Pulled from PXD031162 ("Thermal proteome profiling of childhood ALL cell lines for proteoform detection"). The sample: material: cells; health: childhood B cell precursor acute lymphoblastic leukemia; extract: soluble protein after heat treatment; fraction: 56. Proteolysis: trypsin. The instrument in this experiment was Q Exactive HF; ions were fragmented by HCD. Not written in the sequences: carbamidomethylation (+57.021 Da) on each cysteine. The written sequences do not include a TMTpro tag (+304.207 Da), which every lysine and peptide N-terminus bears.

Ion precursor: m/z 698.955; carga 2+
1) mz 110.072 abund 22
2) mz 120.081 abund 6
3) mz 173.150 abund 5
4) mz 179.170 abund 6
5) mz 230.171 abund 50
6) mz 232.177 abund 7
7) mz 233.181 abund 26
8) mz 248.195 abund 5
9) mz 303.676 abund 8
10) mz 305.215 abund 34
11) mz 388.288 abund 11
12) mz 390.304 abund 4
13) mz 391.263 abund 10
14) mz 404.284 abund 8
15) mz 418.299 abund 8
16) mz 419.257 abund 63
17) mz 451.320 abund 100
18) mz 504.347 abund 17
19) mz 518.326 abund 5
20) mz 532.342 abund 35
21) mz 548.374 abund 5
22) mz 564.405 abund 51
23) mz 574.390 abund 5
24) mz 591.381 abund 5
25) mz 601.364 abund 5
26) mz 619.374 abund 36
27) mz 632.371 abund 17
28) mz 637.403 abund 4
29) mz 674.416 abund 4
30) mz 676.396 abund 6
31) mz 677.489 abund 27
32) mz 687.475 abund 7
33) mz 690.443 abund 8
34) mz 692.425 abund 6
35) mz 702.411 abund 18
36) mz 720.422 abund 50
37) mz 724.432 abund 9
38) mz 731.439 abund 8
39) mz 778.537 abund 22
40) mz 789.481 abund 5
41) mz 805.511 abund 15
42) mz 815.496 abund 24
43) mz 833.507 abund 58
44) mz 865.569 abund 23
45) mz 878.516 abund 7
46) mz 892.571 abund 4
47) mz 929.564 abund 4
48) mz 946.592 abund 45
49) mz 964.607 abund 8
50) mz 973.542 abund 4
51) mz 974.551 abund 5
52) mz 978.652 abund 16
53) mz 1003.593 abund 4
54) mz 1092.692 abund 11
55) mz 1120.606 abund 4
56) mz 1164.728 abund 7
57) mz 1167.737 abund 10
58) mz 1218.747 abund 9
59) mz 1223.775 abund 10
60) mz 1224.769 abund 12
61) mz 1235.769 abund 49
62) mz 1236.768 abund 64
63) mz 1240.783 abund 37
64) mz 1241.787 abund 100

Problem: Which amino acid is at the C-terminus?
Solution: Lysine, symbol K.

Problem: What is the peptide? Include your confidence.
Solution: NLSTILK (99%)

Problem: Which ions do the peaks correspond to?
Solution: 305.215 [whole tag] | 391.263 [a_1] | 419.257 [b_1] | 451.320 [y_1] | 504.347 [a_2] | 532.342 [b_2] | 564.405 [y_2] | 591.381 [a_3] | 601.364 [b_3-H2O] | 619.374 [b_3] | 677.489 [y_3] | 690.443 [precursor-NH3^2+] | 692.425 [a_4] | 702.411 [b_4-H2O] | 720.422 [b_4] | 778.537 [y_4] | 805.511 [a_5] | 815.496 [b_5-H2O] | 833.507 [b_5] | 865.569 [y_5] | 929.564 [b_6-NH3] | 946.592 [b_6] | 978.652 [y_6]
Likely co-fragmented peptide: NVNVQNFHISWK (3+), giving 518.326 [b_2] | 632.371 [b_3] | 637.403 [y_2] | 724.432 [y_3] | 731.439 [b_4] | 973.542 [b_6] | 1120.606 [b_7]